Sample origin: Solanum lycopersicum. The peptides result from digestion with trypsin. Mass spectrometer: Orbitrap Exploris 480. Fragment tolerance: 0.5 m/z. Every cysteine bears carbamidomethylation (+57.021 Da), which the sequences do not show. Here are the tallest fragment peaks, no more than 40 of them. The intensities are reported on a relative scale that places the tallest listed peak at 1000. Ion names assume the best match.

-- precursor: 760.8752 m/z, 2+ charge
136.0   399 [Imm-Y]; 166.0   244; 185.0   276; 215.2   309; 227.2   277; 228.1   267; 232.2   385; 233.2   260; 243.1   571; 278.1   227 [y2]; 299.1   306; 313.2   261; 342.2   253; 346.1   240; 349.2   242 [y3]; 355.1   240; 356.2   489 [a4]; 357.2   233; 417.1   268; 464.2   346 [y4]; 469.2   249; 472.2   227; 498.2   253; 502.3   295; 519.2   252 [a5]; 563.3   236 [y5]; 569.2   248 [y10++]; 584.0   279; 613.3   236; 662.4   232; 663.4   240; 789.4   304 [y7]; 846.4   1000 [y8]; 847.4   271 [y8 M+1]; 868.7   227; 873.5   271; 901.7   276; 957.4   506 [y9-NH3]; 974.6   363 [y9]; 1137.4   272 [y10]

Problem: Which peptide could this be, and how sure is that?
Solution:
* VGLNYQGPEVDAMK - 99%